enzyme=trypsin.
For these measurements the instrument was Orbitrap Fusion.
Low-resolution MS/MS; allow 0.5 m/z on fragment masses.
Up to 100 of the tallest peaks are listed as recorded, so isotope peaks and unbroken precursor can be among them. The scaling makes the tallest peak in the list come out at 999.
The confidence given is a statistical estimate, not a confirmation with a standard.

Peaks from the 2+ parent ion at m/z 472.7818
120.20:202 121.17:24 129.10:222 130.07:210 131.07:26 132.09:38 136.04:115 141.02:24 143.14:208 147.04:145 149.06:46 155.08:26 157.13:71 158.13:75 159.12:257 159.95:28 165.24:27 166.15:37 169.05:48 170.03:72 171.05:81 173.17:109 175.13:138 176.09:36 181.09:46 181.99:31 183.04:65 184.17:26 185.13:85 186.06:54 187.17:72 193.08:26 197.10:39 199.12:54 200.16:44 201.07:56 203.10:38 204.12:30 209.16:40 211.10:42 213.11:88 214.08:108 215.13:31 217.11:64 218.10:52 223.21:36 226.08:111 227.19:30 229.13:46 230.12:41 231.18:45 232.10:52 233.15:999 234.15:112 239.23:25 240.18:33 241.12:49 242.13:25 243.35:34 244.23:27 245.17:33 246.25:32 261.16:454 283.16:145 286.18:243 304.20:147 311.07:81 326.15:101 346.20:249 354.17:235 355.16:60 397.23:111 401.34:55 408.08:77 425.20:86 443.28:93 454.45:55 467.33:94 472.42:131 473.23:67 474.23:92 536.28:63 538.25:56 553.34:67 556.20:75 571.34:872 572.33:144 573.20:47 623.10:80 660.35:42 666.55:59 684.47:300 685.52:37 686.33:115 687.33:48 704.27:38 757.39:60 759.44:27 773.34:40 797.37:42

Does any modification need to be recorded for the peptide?
No, none.

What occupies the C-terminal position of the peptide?
Lysine, symbol K.

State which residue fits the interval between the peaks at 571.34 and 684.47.
The gap comes to 113.13. The residue that fits is leucine or isoleucine (L/I), residue mass 113.08.

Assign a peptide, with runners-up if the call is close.
FLLPQGAAK - near certain, 99%

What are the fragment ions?
147.04: y1 | 218.10: y2 | 346.20: y4 | 571.34: y6 | 286.18: y6²⁺ | 684.47: y7 | 261.16: b2 | 129.10: y1-H2O | 201.07: y2-NH3 | 233.15: a2 | 443.28: a4 | 572.33: y6 13C | 685.52: y7 13C